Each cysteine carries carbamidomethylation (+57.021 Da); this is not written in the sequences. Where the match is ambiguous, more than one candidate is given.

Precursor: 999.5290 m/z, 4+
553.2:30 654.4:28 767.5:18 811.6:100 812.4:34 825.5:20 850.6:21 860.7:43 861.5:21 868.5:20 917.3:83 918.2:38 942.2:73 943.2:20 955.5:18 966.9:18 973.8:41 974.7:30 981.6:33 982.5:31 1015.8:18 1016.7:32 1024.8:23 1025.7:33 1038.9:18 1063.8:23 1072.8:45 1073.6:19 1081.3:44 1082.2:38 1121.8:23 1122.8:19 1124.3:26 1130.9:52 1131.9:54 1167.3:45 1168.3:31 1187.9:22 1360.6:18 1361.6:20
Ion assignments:
- y9+, 1025.7
- y22++, 1187.9
- b8+, 860.7
- b8+ iso1, 861.5
Suggested sequence: [-17.0265]-QQDYAAISAGVMVCGSLVIIVNVISDILGAM[+15.9949]ANPLKHK
Confidence: 60%
Next best: something else - 40%

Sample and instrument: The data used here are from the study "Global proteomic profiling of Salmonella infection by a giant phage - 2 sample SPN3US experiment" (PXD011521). Digestion: trypsin. These spectra were measured on LTQ Orbitrap Velos. MS2 resolution: low (0.5 m/z tolerance).